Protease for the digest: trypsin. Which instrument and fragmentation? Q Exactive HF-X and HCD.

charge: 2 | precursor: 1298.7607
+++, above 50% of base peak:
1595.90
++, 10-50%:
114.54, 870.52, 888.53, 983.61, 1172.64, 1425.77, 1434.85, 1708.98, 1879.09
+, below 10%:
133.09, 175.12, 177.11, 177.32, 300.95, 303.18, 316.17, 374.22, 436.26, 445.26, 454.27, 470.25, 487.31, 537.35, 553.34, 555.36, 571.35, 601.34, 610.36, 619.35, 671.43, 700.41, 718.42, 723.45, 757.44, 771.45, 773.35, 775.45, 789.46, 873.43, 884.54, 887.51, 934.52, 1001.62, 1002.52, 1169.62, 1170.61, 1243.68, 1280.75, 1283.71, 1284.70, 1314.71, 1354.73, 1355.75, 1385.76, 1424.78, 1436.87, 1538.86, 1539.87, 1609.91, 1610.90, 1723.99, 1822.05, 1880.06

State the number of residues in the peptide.
Residues: 27.

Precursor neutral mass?
Taking the proton mass 1.00728 off the m/z and then multiplying by 2 gives 2595.507 Da.

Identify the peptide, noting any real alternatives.
FSVLTAVGLLPIAAAGIDTDAILAGAR 0.99

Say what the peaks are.
175.12 → y1+
303.18 → y3+
374.22 → y4+
487.31 → y5+
671.43 → y7+
887.51 → y9+
1002.52 → y10+
1172.64 → y12+
1243.68 → y13+
1314.71 → y14+
1385.76 → y15+
1595.90 → y17+
1708.98 → y18+
1822.05 → y19+
1879.09 → y20+
619.35 → b6+
718.42 → b7+
775.45 → b8+
888.53 → b9+
1001.62 → b10+
789.46 → y17-H2O++
316.17 → b3-H2O+
601.34 → b6-H2O+
700.41 → b7-H2O+
757.44 → b8-H2O+
870.52 → b9-H2O+
983.61 → b10-H2O+

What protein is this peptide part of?
Glucose-6-phosphate isomerase (pgi, A0A1D2LA04, Brochothrix thermosphacta), residues 208 to 234.

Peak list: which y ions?
y1, y3, y4, y5, y7, y9, y10, y12, y13, y14, y15, y17, y18, y19 and y20.

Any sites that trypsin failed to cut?
There are none.

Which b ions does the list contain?
b6, b7, b8, b9 and b10.